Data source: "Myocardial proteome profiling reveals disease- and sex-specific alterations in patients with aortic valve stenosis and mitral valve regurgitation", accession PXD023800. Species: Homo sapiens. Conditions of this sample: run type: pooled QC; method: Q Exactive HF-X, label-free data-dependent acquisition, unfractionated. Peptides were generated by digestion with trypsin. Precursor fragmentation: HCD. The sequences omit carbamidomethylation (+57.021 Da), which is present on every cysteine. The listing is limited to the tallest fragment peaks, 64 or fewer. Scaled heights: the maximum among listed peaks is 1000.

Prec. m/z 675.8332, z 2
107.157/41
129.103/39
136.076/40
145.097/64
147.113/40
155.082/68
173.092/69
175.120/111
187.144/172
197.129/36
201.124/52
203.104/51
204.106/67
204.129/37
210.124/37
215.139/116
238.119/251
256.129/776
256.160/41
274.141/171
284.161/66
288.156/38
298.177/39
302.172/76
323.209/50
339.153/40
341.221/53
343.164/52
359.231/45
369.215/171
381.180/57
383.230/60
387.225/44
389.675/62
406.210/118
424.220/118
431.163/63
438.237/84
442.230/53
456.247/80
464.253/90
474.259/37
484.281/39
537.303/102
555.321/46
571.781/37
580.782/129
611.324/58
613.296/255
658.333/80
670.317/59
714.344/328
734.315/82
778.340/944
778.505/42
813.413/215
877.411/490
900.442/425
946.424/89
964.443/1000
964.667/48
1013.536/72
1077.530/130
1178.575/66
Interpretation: ATTLSVTPEM[Oxidation]ER
Match confidence: secure
Formula: C55H95N15O22S; Theoretical neutral mass: 1349.6497 Da; Precursor mass error: +1.6 ppm; Share of listed intensity explained: 77%; Cleavages seen: 6 of 11; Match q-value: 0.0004; Order not fixed by the main ion series: A1-T2, T7-E11
Matched peaks: a2 = 145.097; b2-18 = 155.082; b2 = 173.092; y1 = 175.120; int TL-28 = 187.144; int TL-18 = 197.129; int LS = 201.124; int TT = 203.104; int TL = 215.139; b3-18 = 256.129; b3 = 274.141; int TLS-18 = 284.161; int SVT = 288.156; int VTP = 298.177; int TLS = 302.172; a4 = 359.231; b4-18 = 369.215; b4 = 387.225; y6^2 = 389.675; b5-18 = 456.247; b5 = 474.259; b6-18 = 555.321; y10-18^2 = 580.782; y5-64 = 613.296; y6-64 = 714.344; y6 = 778.340; y7-64 = 813.413; y7 = 877.411; y8-64 = 900.442; y8-18 = 946.424; y8 = 964.443; y9-64 = 1013.536; y9 = 1077.530; y10 = 1178.575